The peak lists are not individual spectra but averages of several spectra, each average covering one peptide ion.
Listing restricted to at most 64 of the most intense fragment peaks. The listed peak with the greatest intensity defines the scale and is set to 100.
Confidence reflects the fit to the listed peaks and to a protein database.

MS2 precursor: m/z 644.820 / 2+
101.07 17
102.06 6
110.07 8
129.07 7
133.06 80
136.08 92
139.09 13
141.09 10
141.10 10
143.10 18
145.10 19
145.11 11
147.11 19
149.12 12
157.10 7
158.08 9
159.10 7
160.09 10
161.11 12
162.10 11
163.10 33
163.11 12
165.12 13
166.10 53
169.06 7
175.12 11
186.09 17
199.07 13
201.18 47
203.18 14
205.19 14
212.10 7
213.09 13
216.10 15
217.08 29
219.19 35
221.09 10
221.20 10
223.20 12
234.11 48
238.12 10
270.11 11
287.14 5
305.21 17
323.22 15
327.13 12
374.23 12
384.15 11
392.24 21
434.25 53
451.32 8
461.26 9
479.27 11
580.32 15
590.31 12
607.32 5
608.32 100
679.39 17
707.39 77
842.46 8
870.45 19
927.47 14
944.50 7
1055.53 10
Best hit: [iTRAQ8plex]-SSEVYGQTN
Confidence: confident, 99%
Modified residues: an iTRAQ 8-plex tag on the N-terminus
Bond coverage: 8 of 8
Order not shown by the fragments: none
Identified fragments:
101.07 17 Q immonium
102.06 6 E immonium
110.07 8 ?
129.07 7 ?
133.06 80 y(1)
136.08 92 Y immonium
139.09 13 ?
141.09 10 ?
141.10 10 ?
143.10 18 ?
145.10 19 ?
145.11 11 ?
147.11 19 ?
149.12 12 ?
157.10 7 ?
158.08 9 ?
159.10 7 ?
160.09 10 ?
161.11 12 ?
162.10 11 ?
163.10 33 ?
163.11 12 ?
165.12 13 ?
166.10 53 ?
169.06 7 ?
175.12 11 ?
186.09 17 GQ internal
199.07 13 ?
201.18 47 ?
203.18 14 ?
205.19 14 ?
212.10 7 ?
213.09 13 ?
216.10 15 y(2)-18
217.08 29 y(2)-17
219.19 35 ?
221.09 10 YG internal
221.20 10 ?
223.20 12 ?
234.11 48 y(2)
238.12 10 ?
270.11 11 ?
287.14 5 GQT internal
305.21 17 intact tag
323.22 15 ?
327.13 12 ?
374.23 12 ?
384.15 11 ?
392.24 21 b(1)
434.25 53 ?
451.32 8 ?
461.26 9 b(2)-18
479.27 11 b(2)
580.32 15 a(3)
590.31 12 b(3)-18
607.32 5 ?
608.32 100 b(3)
679.39 17 a(4)
707.39 77 b(4)
842.46 8 a(5)
870.45 19 b(5)
927.47 14 b(6)
944.50 7 ?
1055.53 10 b(7)

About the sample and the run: Taxonomy: Escherichia coli. Peptides were fragmented with HCD.